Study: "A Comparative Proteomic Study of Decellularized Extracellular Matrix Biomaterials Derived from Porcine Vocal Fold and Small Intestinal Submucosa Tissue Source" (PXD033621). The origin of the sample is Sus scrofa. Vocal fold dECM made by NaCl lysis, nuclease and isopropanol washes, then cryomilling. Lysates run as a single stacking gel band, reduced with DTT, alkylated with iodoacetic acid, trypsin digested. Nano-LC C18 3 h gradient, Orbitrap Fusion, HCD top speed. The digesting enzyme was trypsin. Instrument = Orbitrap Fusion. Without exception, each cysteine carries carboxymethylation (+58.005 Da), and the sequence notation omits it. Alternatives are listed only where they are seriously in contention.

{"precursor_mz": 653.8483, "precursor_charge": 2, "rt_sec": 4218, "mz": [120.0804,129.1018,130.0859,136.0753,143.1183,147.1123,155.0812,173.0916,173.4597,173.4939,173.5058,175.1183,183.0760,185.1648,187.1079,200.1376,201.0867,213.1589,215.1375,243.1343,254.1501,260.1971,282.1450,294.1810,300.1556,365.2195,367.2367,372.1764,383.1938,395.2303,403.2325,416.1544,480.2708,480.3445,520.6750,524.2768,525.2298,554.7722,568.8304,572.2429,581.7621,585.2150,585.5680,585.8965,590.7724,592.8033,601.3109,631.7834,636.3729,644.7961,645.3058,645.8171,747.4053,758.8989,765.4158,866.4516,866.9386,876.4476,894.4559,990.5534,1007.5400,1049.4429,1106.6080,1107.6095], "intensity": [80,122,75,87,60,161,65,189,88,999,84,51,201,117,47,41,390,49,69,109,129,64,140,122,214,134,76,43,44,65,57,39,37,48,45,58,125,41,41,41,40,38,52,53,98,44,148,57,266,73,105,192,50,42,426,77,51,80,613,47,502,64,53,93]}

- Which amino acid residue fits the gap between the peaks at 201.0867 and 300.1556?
  Taking the difference yields 99.0689, in agreement with valine (V), residue mass 99.0684.

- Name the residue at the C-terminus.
  Lysine [K].

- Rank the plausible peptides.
  EAVLEEGTIAFK
Confidence: near certain, 99%
Not ruled out: none found

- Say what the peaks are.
  imm. F 120.0804, y1-H2O 129.1018, y1-NH3 130.0859, y1 147.1123, a2 173.0916, b2-H2O 183.0760, internal VL-CO 185.1648, b2 201.0867, internal VL 213.1589, internal TI 215.1375, internal LE 243.1343, b3-H2O 282.1450, y2 294.1810, b3 300.1556, y3 365.2195, internal LEE 372.1764, b4-H2O 395.2303, y6 636.3729, y7-H2O 747.4053, y7 765.4158, y8-H2O 876.4476, y8 894.4559, y9 1007.5400, y10 1106.6080

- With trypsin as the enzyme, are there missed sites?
  None.

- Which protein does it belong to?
  Platelet glycoprotein 4 (A0A8D1NBF7), residues 41 to 52; number of other genes with the same peptide: 39.

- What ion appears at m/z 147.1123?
  The peak at m/z 147.1123 is assigned to y1, which represents the last residue (K), charge 1+.

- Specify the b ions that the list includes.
  b2 and b3.